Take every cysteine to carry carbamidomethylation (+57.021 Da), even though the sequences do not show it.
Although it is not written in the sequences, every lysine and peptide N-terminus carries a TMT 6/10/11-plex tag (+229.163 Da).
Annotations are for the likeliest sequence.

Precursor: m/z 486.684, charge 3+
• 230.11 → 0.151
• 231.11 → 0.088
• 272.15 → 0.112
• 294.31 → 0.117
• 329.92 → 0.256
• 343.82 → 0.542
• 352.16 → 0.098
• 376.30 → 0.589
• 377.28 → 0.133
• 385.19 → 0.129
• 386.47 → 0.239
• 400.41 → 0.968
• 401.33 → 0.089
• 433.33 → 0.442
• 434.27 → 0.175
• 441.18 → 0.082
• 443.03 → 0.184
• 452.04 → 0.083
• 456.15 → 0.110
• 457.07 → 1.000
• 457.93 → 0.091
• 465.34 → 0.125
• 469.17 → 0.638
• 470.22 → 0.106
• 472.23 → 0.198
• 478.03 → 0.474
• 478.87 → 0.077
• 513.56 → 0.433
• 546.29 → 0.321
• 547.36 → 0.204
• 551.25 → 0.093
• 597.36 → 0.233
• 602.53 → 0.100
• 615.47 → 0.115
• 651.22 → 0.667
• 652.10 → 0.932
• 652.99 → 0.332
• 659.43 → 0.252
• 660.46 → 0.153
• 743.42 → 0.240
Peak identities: 376.30 (y1 +K) | 433.33 (y2 +G) | 546.29 (y3 +I) | 659.43 (y4 +L) | 294.31 (b1++ +K) | 343.82 (b2++ +V) | 400.41 (b3++ +L) | 457.07 (b4++ +L) | 513.56 (b5++ +I) | 377.28 (y1 isotope) | 434.27 (y2 isotope)
Leading candidate: KVLLIGK [fairly high]
Mods: only the fixed ones
Molecular formula: C61[13C]12H131N12[15N]3O14
Calculated mass: 1457.0314 Da
Intensity explained: 44%
Bond coverage: 6 of 6
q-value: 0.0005
Protein match: Gamma-tubulin complex component 3 (TUBGCP3, Q96CW5)
Position in protein: 482-488
Precursor neutral mass: 1457.030 Da
Order not fixed by the main ion series: none

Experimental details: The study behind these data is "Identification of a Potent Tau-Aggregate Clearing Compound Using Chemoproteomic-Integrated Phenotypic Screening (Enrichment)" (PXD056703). The sample originates from Homo sapiens. Sample details: strain: SH-SY5Y; material: cell lysate; extract: streptavidin enrichment of probe-labelled proteins. Cleaved with trypsin. Spectra from Orbitrap Fusion Lumos, fragmentation method CID. Fragment masses are of low resolution, good to about 0.5 m/z.